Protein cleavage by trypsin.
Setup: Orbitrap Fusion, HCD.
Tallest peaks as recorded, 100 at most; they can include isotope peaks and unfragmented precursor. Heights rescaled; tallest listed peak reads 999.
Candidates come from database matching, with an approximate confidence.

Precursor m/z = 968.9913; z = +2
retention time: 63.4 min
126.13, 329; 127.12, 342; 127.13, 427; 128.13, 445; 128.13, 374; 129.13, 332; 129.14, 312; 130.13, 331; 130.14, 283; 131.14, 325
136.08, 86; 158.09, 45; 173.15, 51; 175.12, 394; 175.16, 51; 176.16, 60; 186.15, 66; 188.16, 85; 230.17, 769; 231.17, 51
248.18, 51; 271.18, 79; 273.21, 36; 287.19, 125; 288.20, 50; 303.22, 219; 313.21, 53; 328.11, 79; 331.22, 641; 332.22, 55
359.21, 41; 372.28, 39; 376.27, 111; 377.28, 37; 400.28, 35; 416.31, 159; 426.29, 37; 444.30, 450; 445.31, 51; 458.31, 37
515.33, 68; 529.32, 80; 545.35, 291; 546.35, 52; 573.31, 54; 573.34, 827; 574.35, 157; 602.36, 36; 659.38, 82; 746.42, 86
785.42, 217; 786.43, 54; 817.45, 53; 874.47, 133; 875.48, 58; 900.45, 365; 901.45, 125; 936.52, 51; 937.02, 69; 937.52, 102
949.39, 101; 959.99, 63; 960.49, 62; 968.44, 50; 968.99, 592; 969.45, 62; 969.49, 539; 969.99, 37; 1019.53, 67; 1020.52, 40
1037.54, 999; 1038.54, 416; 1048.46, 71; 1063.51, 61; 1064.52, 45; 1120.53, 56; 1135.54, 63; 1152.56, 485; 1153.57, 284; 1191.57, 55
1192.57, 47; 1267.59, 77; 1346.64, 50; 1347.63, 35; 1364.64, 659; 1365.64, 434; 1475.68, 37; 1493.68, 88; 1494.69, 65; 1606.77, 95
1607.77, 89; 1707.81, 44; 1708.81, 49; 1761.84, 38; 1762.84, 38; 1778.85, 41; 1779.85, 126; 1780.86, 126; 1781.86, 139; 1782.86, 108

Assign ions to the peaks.
  175.12 y(1)+ +R
  288.20 y(2)+ +L
  458.31 y(4)+ +GL
  515.33 y(5)+ +G
  602.36 y(6)+ +S
  659.38 y(7)+ +G
  746.42 y(8)+ +S
  817.45 y(9)+ +A
  874.47 y(10)+ +G
  1037.54 y(11)+ +Y
  1152.56 y(12)+ +D
  1267.59 y(13)+ +D
  1364.64 y(14)+ +P
  1493.68 y(15)+ +E
  1606.77 y(16)+ +L
  331.22 b(1)+ +[TMT6plex]-T
  444.30 b(2)+ +L
  573.34 b(3)+ +E
  785.42 b(5)+ +PD
  900.45 b(6)+ +D
  1063.51 b(7)+ +Y
  1120.53 b(8)+ +G
  1191.57 b(9)+ +A
  158.09 y(1)-NH3+
  271.18 y(2)-NH3+
  1019.53 y(11)-H2O+
  1135.54 y(12)-NH3+
  1346.64 y(14)-H2O+
  1347.63 y(14)-NH3+
  1475.68 y(15)-H2O+
  426.29 b(2)-H2O+
  303.22 a(1)+
  416.31 a(2)+
  545.35 a(3)+
  959.99 p-H2O++
  968.99 p++
  328.11 internal PDD
  136.08 Imm-Y
  230.17 cleaved tag
  126.13 reporter ion
  127.12 reporter ion
  127.13 reporter ion
  128.13 reporter ion
  128.13 reporter ion
  129.13 reporter ion
  129.14 reporter ion
  130.13 reporter ion
  130.14 reporter ion
  131.14 reporter ion
  231.17 cleaved tag 13C
  332.22 b(1)+ 13C
  445.31 b(2)+ 13C
  546.35 a(3)+ 13C
  574.35 b(3)+ 13C
  786.43 b(5)+ 13C
  875.48 y(10)+ 13C
  901.45 b(6)+ 13C
  960.49 p-H2O++ 13C
  969.49 p++ 13C
  969.99 p++ 13C2
  1038.54 y(11)+ 13C
  1064.52 b(7)+ 13C
  1153.57 y(12)+ 13C
  1192.57 b(9)+ 13C
  1365.64 y(14)+ 13C
  1494.69 y(15)+ 13C
  1607.77 y(16)+ 13C

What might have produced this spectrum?
[TMT6plex]-TLEPDDYGASGSGGLLR [confident, 99%]